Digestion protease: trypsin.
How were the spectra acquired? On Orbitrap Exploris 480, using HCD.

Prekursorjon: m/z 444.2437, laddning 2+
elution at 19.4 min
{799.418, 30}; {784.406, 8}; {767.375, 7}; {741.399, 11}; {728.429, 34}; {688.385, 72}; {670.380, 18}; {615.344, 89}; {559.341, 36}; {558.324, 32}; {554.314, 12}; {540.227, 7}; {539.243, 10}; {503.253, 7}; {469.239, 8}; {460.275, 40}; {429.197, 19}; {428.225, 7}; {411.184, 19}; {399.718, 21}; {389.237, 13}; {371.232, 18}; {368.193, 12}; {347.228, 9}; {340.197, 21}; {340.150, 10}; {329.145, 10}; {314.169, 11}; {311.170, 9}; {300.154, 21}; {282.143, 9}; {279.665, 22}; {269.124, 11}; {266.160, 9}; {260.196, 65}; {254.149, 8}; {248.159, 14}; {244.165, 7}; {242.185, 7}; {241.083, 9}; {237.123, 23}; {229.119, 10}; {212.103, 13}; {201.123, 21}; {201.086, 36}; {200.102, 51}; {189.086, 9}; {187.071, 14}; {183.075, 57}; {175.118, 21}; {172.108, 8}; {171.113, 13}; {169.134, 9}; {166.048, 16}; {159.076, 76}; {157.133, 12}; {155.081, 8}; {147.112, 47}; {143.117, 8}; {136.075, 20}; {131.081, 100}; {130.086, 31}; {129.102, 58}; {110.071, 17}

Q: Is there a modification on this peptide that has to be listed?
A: Negative.

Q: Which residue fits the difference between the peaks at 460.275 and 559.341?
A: The match is valine (V): gap 99.066, residue mass 99.068.

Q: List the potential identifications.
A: AQEVAELK
ID confidence: 99%

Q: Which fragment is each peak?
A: 147.11 [y1] | 260.20 [y2] | 389.24 [y3] | 460.28 [y4] | 559.34 [y5] | 688.39 [y6] | 200.10 [b2] | 329.15 [b3] | 129.10 [y1-H2O] | 130.09 [y1-NH3] | 242.19 [y2-H2O] | 670.38 [y6-H2O] | 799.42 [y7-NH3] | 399.72 [y7-H2O++] | 183.08 [b2-NH3] | 411.18 [b4-NH3] | 172.11 [a2] | 282.14 [internal-EVA-H2O] | 300.15 [internal-EVA] | 314.17 [internal-AEL] | 429.20 [internal-EVAE]

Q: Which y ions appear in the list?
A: y1, y2, y3, y4, y5 and y6.